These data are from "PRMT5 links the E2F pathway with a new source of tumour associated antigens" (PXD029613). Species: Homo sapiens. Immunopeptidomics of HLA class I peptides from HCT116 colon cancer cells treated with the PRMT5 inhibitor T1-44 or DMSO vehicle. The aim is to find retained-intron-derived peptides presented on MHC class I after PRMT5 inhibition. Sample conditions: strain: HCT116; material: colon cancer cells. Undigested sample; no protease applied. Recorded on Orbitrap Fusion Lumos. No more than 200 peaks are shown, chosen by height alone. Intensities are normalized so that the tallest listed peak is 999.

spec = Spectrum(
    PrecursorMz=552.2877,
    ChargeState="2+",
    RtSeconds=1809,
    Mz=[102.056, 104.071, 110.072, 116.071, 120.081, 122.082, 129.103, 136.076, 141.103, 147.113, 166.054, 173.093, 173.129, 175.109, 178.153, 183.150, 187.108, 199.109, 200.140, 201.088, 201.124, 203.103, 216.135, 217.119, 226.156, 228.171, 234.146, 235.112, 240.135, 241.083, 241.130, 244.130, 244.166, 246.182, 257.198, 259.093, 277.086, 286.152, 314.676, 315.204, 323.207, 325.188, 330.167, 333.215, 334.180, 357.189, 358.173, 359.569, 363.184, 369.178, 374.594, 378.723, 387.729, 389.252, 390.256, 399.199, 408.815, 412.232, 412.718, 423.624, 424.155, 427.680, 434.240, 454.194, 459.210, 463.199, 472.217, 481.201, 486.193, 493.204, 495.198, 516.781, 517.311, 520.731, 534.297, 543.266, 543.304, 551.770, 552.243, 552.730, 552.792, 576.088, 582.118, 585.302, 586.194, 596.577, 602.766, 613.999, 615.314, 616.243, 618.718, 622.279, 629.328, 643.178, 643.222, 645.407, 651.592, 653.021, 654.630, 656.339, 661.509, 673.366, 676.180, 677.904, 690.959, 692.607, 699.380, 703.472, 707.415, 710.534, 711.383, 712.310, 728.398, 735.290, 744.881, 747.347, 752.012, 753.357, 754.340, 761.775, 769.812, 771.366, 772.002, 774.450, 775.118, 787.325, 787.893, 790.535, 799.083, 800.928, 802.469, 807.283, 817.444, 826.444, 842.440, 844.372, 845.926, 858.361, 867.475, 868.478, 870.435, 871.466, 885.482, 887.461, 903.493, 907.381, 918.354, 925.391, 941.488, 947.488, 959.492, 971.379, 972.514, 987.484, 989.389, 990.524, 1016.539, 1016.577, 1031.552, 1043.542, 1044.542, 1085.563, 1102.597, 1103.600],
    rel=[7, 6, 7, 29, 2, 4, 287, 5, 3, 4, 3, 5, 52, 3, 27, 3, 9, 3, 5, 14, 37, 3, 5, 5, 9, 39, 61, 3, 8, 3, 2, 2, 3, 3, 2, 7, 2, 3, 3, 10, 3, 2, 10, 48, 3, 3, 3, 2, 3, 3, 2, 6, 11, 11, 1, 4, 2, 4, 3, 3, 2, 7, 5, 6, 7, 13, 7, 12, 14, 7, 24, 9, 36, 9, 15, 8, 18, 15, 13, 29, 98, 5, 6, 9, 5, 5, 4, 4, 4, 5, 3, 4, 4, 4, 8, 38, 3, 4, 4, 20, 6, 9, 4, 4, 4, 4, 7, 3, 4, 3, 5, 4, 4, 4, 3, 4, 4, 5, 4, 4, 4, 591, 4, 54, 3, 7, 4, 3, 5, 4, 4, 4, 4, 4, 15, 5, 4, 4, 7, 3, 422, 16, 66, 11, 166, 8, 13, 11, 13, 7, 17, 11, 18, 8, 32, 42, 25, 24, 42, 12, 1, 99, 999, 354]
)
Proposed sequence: AERDLADVKS
ID confidence: probable
Modifications: none
Molecular formula: C45H78N14O18
Theoretical neutral mass: 1102.5619 Da
Precursor mass error: -0.9 ppm
Explained intensity: 32%
Bond coverage: 7 of 9
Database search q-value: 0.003
Precursor neutral mass: 1102.561 Da
Order not shown by the fragments: A1-E2, K9-S10
Peak identities: 102.06: immonium E | 173.09: a2 | 201.09: b2 | 216.14: y2-H2O | 217.12: y2-NH3 | 234.15: y2 | 315.20: y3-H2O | 333.22: y3 | 357.19: b3 | 472.22: b4 | 585.30: b5 | 656.34: b6 | 753.36: b7-H2O | 754.34: b7-NH3 | 771.37: b7 | 842.44: a8 | 870.44: b8 | 885.48: y8-H2O | 903.49: y8